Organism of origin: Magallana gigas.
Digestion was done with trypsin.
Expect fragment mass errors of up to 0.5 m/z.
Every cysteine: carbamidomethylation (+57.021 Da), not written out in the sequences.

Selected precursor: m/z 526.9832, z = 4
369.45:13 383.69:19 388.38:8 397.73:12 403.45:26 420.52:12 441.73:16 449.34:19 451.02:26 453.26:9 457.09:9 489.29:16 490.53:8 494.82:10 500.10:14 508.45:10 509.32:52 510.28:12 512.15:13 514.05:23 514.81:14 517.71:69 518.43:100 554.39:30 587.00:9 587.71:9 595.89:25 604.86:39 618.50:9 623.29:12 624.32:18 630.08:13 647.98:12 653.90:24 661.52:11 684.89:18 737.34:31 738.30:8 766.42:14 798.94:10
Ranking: {"YAHSHGIPDETCNNYQAK": 0.99}
Modifications: only the fixed ones
Mass error: -1.5 ppm
Matched intensity: 30%
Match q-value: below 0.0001
Measured neutral mass: 2103.904 Da
Stretches of unproven order: Y1-I7, P8-E10, Y15-K18
Assignments:
369.45 13 n/a
383.69 19 b7++
388.38 8 n/a
397.73 12 n/a
403.45 26 n/a
420.52 12 n/a
441.73 16 n/a
449.34 19 n/a
451.02 26 n/a
453.26 9 n/a
457.09 9 n/a
489.29 16 n/a
490.53 8 n/a
494.82 10 n/a
500.10 14 n/a
508.45 10 n/a
509.32 52 y4
510.28 12 y4 iso1
512.15 13 n/a
514.05 23 n/a
514.81 14 n/a
517.71 69 n/a
518.43 100 n/a
554.39 30 b10++
587.00 9 n/a
587.71 9 n/a
595.89 25 n/a
604.86 39 b11++
618.50 9 n/a
623.29 12 y5
624.32 18 n/a
630.08 13 n/a
647.98 12 n/a
653.90 24 n/a
661.52 11 n/a
684.89 18 b12++
737.34 31 y6
738.30 8 y6 iso1
766.42 14 b7
798.94 10 b14++